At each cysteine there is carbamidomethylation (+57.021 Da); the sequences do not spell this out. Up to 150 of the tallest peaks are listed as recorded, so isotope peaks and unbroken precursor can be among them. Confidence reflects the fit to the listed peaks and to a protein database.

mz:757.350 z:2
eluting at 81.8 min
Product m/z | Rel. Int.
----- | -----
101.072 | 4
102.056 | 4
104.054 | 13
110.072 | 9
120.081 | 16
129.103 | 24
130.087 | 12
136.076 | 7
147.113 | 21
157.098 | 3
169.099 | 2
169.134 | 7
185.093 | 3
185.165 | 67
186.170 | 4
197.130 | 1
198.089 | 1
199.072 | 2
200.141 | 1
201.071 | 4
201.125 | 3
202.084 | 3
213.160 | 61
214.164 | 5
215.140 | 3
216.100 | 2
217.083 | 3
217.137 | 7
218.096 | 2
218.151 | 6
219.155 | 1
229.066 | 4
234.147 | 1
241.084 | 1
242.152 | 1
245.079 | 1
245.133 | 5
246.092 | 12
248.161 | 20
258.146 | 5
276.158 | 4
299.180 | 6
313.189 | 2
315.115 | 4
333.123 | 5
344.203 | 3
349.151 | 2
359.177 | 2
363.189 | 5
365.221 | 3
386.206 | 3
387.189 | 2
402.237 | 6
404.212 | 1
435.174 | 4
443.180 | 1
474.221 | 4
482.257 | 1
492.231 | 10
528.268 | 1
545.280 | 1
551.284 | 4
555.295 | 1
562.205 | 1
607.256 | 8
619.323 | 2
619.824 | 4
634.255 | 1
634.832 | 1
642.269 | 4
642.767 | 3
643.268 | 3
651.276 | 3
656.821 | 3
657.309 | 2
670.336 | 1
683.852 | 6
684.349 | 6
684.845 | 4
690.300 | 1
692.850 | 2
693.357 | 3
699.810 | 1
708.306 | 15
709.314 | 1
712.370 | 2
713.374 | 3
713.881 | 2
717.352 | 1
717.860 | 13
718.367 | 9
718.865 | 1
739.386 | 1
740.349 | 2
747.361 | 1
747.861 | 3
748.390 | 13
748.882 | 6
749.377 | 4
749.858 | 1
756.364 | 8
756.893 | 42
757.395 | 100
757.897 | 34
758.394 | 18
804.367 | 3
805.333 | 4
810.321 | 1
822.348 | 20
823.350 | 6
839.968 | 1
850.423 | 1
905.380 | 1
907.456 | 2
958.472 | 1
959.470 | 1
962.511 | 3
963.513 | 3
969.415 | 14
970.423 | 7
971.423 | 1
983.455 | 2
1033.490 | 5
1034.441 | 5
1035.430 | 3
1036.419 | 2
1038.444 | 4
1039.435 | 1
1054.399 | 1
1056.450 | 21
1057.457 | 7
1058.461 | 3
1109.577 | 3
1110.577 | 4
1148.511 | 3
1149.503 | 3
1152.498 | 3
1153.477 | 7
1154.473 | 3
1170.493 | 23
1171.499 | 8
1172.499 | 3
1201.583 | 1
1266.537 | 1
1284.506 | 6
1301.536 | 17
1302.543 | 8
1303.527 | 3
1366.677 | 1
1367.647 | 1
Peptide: VLMNSFNTDEDTK (prob. 99%)
Formula: C63H100N16O25S
Calculated mass: 1512.6766 Da
Protein match: UTP--glucose-1-phosphate uridylyltransferase (UGP2, Q16851)
Position in protein: 160-172
Taxon: Homo sapiens
Order not fixed by the main ion series: V1-L2
Assigned peaks: 102.056 E immonium, 104.054 M immonium, 120.081 F immonium, 129.103 y(1)-H2O, 130.087 y(1)-NH3, 147.113 y(1), 185.165 a(2), 186.170 a(2) isotope, 198.089 NT-H2O internal, 199.072 TD-H2O internal, 202.084 NS internal, 213.160 b(2), 214.164 b(2) isotope, 216.100 NT internal, 217.083 TD internal, 217.137 LM-CO internal, 218.096 MN-CO internal, 245.079 DE internal, 245.133 LM internal, 246.092 MN internal, 248.161 y(2), 315.115 MNS-H2O internal, 333.123 MNS internal, 344.203 b(3), 349.151 NSF internal, 359.177 LMN internal, 363.189 y(3), 474.221 y(4)-H2O, 492.231 y(4), 545.280 b(5), 607.256 y(5), 642.269 y(11)-H2O^2, 642.767 y(11)-H2O^2 isotope, 643.268 y(11)-H2O^2 2nd isotope, 651.276 y(11)^2, 690.300 y(6)-H2O, 708.306 y(6), 709.314 y(6) isotope, 822.348 y(7), 823.350 y(7) isotope, 969.415 y(8), 970.423 y(8) isotope, 971.423 y(8) 2nd isotope, 1038.444 y(9)-H2O, 1056.450 y(9), 1057.457 y(9) isotope, 1058.461 y(9) 2nd isotope, 1153.477 y(10)-NH3, 1154.473 y(10)-NH3 isotope, 1170.493 y(10), 1171.499 y(10) isotope, 1172.499 y(10) 2nd isotope, 1266.537 b(11), 1284.506 y(11)-NH3, 1301.536 y(11), 1302.543 y(11) isotope

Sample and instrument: Organism(s): Homo sapiens. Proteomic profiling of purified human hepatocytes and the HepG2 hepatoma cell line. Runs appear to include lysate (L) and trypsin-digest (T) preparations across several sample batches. Experimental condition: method: Q Exactive, LC-MS/MS. The fragmentation method was HCD.